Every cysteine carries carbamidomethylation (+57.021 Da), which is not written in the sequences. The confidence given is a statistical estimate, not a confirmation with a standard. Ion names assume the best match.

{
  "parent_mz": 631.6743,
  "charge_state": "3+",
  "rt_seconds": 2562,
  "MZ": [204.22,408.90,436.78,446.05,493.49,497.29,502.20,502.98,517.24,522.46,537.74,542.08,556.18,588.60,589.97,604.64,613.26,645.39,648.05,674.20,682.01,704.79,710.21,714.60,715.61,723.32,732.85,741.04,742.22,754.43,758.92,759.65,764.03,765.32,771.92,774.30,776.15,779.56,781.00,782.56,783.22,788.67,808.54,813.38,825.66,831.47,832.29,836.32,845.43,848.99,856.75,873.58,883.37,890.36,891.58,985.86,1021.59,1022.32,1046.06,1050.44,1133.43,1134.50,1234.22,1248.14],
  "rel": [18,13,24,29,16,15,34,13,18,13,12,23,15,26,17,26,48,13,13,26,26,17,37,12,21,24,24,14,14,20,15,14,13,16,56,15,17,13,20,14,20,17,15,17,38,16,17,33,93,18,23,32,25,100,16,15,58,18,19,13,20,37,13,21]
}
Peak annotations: y2 +GK (204.22), y5 +ALE (517.24), y6 +K (645.39), y9²⁺ +MLN (502.20), y15²⁺ (825.66), b6 (674.20), b8 +TD (890.36), b9 +M (1021.59), b10 +L (1134.50), b14²⁺ (781.00), b15²⁺ +E (845.43), b16²⁺ +G (873.58), y7-NH3 (742.22), b14-H2O²⁺ (771.92), b15-H2O²⁺ (836.32), y8²⁺ or b8-H2O²⁺ (436.78), y4 or b8²⁺ (446.05)
Proposed sequence: SRLVSMTDMLNKALEGK, 99%
Modifications: none
Mass error: +8.0 ppm
Cleavages seen: 10 of 16
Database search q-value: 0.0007
Source protein: Fructose-bisphosphate aldolase (C8U37_11733, A0A2T5IF45)
Protein's organism: Trichococcus patagoniensis

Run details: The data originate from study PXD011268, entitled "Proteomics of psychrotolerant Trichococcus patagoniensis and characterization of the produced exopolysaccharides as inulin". Organism(s): Trichococcus patagoniensis. Sample conditions: strain: DSM 18806T; material: cells; treatment: growth at 0 °C; extract: French press lysate, in-gel tryptic digest; fraction: gel slice d. Digestion: trypsin. Acquisition details: instrument LTQ Orbitrap, fragmentation CID. Low-resolution MS/MS; allow 0.5 m/z on fragment masses.